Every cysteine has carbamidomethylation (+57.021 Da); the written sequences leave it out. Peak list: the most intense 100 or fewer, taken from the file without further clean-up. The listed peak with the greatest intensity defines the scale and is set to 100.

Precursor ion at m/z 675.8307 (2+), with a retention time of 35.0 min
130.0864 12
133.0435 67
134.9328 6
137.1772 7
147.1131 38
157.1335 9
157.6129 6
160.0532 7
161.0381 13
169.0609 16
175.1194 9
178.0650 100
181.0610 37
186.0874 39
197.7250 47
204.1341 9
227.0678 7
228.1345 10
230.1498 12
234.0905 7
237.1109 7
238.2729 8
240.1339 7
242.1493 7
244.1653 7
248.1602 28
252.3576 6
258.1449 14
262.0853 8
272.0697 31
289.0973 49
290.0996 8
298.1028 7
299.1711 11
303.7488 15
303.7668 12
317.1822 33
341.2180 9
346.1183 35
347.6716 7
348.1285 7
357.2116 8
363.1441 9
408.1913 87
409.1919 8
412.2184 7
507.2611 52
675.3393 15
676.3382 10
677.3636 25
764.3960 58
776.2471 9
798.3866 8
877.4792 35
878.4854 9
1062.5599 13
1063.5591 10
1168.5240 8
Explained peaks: 130.0864 (y1-NH3); 133.0435 (a1); 147.1131 (y1); 186.0874 (int. QG); 230.1498 (y2-H2O); 234.0905 (int. CT-CO); 240.1339 (int. LSG-H2O); 242.1493 (int. QL); 248.1602 (y2); 258.1449 (int. LSG); 262.0853 (int. CT); 272.0697 (b2-NH3); 289.0973 (b2); 290.0996 (b2+i); 299.1711 (int. GQL); 346.1183 (b3); 357.2116 (int. SGIV); 408.1913 (y3); 409.1919 (y3+i); 507.2611 (y4); 764.3960 (y7); 877.4792 (y8); 878.4854 (y8+i); 1062.5599 (y10); 1063.5591 (y10+i)
Proposed peptide: CQGQLSGIVCTK, probability 0.99
Modified residues: only the fixed ones | Formula: C54H95N17O19S2 | Explained intensity: 57% | Bond coverage: 8 of 11 | From protein: Fibrillin-1 (FBN1, F7CKI7) | Species: Equus caballus | Neutral mass: 1349.647 Da | Termini: one end was not made by the enzyme

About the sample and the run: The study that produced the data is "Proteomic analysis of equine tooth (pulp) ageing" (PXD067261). The biological source of the sample is Equus caballus. Recorded for this sample: material: dental pulp of cheek tooth; extract: guanidine hydrochloride extract. Cleavage enzyme: trypsin. Instrument of acquisition: Q Exactive HF.